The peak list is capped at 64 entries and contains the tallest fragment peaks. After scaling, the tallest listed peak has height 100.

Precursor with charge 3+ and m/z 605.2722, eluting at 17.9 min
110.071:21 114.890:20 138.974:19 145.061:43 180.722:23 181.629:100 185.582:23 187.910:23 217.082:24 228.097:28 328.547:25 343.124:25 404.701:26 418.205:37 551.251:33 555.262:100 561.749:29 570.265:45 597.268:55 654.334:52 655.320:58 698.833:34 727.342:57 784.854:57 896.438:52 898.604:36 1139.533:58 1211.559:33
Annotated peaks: 110.071 imm. H; 145.061 b2+; 217.082 internal TD; 228.097 b3-H2O+; 343.124 b4-H2O+; 418.205 y3+; 555.262 y4+; 561.749 y9-NH3++; 570.265 y9++; 597.268 y10-NH3++; 654.334 y5+; 655.320 y11++; 698.833 y12++; 727.342 y13++; 784.854 y14++; 896.438 y7+; 1139.533 y9+
Proposed sequence: GSTDGSVANENQVHNER (secure)
Calculated mass: 1812.7987 Da | Precursor error: -2.2 ppm | Backbone bonds with an ion: 10 of 16 | Neutral mass: 1812.795 Da | Specificity: one end was not made by the enzyme

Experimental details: Sampled organism(s): Arabidopsis thaliana. Sample details: genotype: DCS2 overexpression (YFP tag); treatment: immunoprecipitation bait DCS2 (YFP tag). The proteins underwent trypsin digestion. Mass spectrometer: Orbitrap Fusion. Fragmentation method: HCD.